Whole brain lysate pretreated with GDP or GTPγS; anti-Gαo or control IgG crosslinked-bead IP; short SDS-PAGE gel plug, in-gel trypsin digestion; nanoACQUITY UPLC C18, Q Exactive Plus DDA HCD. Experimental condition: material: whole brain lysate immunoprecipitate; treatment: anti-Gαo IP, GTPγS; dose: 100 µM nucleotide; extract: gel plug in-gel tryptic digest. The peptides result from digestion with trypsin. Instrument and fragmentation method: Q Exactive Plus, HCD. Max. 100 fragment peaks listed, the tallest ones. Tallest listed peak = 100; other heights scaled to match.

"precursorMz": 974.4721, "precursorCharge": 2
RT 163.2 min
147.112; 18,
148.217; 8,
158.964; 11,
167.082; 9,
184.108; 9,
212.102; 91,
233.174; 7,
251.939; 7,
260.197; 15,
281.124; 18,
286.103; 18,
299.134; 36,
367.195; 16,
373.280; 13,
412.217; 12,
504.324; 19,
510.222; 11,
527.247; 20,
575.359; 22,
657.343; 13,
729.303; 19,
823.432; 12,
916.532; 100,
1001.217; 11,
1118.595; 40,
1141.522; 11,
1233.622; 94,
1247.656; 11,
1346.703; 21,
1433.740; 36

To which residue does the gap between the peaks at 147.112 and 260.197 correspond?
Gap: 113.085 | Match: leucine or isoleucine (L/I) | Residue mass: 113.084

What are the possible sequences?
DSTPNSLDSDPLMAMLLK (prob. 99%)

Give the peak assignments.
147.112 y1 | 184.108 internal-PN-CO | 212.102 internal-PN | 260.197 y2 | 281.124 internal-PNS-H2O | 286.103 b3-H2O | 299.134 internal-PNS | 373.280 y3 | 412.217 internal-PNSL | 504.324 y4 | 527.247 internal-PNSLD | 575.359 y5 | 657.343 internal-PLMAML | 916.532 y8 | 1118.595 y10 | 1233.622 y11 | 1346.703 y12 | 1433.740 y13

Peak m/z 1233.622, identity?
m/z 1233.622, ion y11, the last 11 residues (DSDPLMAMLLK), charge 1+.

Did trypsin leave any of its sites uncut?
Missed cleavages: none.

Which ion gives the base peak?
m/z 916.532 is y8: the last 8 residues (PLMAMLLK), charge 1+.